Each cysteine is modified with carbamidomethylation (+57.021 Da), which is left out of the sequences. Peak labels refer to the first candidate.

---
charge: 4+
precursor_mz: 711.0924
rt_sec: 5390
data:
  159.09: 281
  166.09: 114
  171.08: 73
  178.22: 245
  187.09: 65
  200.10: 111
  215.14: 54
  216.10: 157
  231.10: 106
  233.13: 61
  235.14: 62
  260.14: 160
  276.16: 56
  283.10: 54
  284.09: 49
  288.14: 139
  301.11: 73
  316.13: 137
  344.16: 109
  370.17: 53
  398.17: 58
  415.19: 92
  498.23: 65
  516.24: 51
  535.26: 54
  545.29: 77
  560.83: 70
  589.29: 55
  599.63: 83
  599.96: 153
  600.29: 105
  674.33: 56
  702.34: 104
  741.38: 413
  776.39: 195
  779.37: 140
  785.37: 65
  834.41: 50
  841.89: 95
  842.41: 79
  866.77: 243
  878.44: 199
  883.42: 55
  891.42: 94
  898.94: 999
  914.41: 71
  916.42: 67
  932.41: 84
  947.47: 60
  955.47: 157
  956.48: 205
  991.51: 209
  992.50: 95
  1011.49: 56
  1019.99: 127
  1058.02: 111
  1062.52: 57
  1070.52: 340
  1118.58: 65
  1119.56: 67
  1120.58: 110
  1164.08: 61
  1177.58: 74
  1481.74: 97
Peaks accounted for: 276.16 y(2) +EK | 535.26 y(4) +CV | 776.39 y(7) +GAL | 891.42 y(8) +D | 1118.58 y(10) +KV | 1481.74 y(13) +PHE | 741.38 y(13)^2 | 898.94 y(15)^2 +PW[+31.9898] | 599.63 y(15)^3 | 955.47 y(16)^2 +L | 1019.99 y(17)^2 +E | 1070.52 y(18)^2 +T | 216.10 b(3) +SGA | 344.16 b(4) +Q | 415.19 b(5) +A | 516.24 b(6) +T | 932.41 b(9) +WTE | 841.89 y(14)-NH3^2 | 1011.49 y(17)-NH3^2 | 398.17 b(5)-NH3 | 498.23 b(6)-H2O | 785.37 b(8)-H2O | 914.41 b(9)-H2O | 200.10 int. AQ | 231.10 int. TE | 260.14 int. TW-CO | 288.14 int. TW | 316.13 int. PW[+31.9898] | 159.09 immonium W | 599.96 y(15)^3 13C
Sequences that fit:
#1 SGAQATWTELPW[+31.9898]PHEKVDGALCVEK	80%

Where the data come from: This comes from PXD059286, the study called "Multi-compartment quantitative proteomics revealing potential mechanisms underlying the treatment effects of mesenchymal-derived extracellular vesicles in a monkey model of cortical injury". The sample was prepared from Macaca mulatta. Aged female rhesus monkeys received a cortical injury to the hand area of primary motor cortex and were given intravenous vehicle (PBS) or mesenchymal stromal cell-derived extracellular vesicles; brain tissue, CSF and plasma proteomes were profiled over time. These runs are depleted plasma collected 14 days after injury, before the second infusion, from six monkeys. High Select depletion of abundant plasma proteins, detergent-cocktail extraction, precipitation and on-pellet trypsin digestion (SEPOD); nano-LC on 65 cm CSH C18 column, 180 min gradient, Orbitrap Fusion Lumos DDA, 240k MS1, HCD MS2 in Orbitrap. Recorded for this sample: material: depleted plasma; health: cortical injury of primary motor cortex; time: 14 days after injury (before second infusion). Digestion was done with trypsin. Setup: Orbitrap Fusion Lumos, HCD.